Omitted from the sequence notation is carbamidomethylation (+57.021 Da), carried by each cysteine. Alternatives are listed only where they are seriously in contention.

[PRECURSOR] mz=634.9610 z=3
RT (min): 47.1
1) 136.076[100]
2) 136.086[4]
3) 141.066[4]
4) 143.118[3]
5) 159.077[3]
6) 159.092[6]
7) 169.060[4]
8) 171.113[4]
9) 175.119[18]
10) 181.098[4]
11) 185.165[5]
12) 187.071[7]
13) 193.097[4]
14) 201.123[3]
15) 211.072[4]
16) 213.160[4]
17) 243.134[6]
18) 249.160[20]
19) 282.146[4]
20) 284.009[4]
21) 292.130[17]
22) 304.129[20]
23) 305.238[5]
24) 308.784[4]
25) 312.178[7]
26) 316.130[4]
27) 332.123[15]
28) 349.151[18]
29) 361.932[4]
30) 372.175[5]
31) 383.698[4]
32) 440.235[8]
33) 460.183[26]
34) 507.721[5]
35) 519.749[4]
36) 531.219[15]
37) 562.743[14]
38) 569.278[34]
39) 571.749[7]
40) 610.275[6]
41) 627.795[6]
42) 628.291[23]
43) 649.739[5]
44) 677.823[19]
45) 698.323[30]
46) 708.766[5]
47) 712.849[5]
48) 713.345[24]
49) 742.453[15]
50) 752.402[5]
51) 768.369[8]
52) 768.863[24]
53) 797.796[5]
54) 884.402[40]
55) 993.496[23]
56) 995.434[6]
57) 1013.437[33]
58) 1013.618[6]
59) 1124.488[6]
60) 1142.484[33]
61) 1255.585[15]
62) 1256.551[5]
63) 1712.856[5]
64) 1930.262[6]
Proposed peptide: EGYQAVLQ[+0.9840]EWEEQHR [0.99]
Mods: deamidation on Q8
Elemental formula: C83H119N23O29
Monoisotopic mass: 1901.8544 Da
Mass error: +3.6 ppm
Intensity explained: 75%
Protein: Chondroitin sulfate N-acetylgalactosaminyltransferase 1 (CSGALNACT1, Q8TDX6)
Protein positions: 55-69
Peak assignments:
  136.08 immonium Y
  884.40 y6
  569.28 y4
  1013.44 y7
  1142.48 y8
  698.32 y5
  460.18 b4-H2O
  713.35 y11 2+
  768.86 y12-NH3 2+
  628.29 y9 2+
  677.82 y10 2+
  175.12 y1
  349.15 internal-GYQ
  292.13 internal-YQ
  1255.59 y9
  531.22 b5-H2O
  332.12 b3-H2O
  562.74 y8-H2O 2+
  768.37 y12-H2O 2+
  440.24 y3
  571.75 y8 2+
  312.18 y2
  187.07 b2
  159.09 immonium W
  995.43 y7-H2O
  243.13 internal-LQ[+0.9840]
  1124.49 y8-H2O
  185.17 internal-VL-CO
  372.18 internal-LQ[+0.9840]E
  316.13 internal-EW
  213.16 internal-VL
  171.11 internal-AV
  169.06 b2-H2O
  143.12 internal-AV-CO
  159.08 a2

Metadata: This sample is of Homo sapiens origin. The sample was digested using trypsin. The spectra were recorded with HCD fragmentation.